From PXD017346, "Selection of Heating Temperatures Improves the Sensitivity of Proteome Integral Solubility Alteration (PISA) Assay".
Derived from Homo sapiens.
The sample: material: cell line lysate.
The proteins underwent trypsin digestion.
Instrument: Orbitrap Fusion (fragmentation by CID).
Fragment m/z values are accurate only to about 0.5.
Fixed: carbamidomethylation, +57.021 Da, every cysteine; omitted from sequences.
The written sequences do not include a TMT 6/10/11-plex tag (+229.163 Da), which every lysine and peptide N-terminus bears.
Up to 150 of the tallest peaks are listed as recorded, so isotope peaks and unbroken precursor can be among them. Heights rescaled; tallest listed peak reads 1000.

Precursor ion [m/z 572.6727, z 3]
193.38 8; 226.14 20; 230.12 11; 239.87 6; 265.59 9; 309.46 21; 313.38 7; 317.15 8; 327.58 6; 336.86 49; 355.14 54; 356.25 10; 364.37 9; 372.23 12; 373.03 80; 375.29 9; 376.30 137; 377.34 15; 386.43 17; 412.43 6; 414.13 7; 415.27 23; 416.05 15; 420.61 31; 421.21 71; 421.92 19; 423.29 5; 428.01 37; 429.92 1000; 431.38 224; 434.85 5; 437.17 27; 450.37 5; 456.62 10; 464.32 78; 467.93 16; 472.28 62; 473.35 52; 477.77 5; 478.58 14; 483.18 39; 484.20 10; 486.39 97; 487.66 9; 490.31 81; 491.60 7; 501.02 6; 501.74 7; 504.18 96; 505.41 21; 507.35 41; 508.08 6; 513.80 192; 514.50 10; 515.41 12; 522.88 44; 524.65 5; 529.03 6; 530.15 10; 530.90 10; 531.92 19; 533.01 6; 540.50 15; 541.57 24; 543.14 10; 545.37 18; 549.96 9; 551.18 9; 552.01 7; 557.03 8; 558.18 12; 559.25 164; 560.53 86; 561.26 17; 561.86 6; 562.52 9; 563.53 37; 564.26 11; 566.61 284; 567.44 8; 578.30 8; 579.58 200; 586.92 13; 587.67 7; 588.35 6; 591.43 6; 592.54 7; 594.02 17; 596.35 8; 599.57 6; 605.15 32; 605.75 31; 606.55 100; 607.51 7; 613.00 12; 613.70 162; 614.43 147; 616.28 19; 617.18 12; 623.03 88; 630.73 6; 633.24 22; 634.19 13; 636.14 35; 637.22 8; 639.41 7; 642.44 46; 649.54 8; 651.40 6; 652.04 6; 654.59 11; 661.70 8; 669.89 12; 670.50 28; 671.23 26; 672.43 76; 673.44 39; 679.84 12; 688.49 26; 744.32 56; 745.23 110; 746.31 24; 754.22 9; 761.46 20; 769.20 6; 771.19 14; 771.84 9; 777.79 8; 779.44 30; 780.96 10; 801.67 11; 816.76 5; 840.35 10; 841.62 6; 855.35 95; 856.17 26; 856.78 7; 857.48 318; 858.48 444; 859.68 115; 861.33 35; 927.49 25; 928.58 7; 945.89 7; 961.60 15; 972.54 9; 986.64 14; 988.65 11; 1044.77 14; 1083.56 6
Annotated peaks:
ion	m/z
y1 +K	376.30
y3 +GG	490.31
y4 +S(-h2o)	559.25
y5 +L	672.43
y5 2+	336.86
y8 2+ +ISV	486.39
b2 +NS	431.38
b8 2+	522.88
b9 2+ +L	579.58
b10 2+ +S(-h2o)	613.70
b11 2+ +G	642.44
y2-H2O	415.27
y3-H2O	472.28
b7-H2O	927.49
b7-H2O 2+	464.32
b8-H2O 2+	513.80
y7 2+ or b6 2+	429.92
y7 or b6	858.48
parent-H2O 3+	566.61
y1 iso1	377.34
y5 iso1	673.44
b7-H2O iso1	928.58
Putative peptide: NSVSQISVLS(-h2o)GGK - good, 90%
Modifications: dehydration on S10
Chemical formula: C69[13C]8H132N18[15N]2O23
Calculated monoisotopic mass: 1714.9983 Da
Precursor error: -1.2 ppm
Bond coverage: 7 of 12
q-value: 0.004
Protein's organism: Homo sapiens
Order taken from the database: N1-S2, V3-Q5, I6-V8